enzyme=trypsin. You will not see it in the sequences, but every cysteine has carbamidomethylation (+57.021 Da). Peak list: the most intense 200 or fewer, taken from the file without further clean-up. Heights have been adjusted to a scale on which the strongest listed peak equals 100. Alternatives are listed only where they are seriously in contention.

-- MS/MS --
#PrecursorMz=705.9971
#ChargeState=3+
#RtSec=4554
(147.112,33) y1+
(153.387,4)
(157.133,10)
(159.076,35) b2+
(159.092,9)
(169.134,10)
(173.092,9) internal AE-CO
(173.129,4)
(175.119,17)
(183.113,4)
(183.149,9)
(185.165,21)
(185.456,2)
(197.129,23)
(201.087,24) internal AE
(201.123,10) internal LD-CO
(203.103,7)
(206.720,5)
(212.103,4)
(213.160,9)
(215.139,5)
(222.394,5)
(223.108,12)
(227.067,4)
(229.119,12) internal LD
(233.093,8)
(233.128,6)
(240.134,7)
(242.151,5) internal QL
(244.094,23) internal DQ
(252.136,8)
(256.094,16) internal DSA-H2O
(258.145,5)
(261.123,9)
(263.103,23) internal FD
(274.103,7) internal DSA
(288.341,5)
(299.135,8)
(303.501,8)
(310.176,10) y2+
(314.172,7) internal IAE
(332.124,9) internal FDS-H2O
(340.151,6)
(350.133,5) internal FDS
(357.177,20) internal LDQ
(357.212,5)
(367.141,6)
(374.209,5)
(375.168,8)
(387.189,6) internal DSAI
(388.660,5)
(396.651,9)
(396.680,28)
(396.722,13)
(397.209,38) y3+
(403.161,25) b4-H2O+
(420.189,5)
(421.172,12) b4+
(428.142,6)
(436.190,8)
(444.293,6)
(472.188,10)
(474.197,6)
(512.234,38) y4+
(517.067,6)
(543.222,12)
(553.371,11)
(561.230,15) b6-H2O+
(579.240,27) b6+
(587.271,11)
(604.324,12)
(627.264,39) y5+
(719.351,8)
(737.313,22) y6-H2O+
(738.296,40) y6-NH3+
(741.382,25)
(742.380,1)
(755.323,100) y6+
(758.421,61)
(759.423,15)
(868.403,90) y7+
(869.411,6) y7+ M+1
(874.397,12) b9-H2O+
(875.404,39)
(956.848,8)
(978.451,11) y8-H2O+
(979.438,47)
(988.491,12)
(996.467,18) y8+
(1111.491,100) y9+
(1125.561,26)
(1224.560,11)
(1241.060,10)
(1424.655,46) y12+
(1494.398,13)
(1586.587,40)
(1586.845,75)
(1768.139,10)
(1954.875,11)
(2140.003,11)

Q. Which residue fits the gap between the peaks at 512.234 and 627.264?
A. Difference 115.030, in line with aspartate (D) (residue mass 115.027).

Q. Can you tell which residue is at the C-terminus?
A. That is lysine (K).

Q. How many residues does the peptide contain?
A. Residue count: 19.

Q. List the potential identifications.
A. SAFDSAIAELDQLQDDSYK [0.98]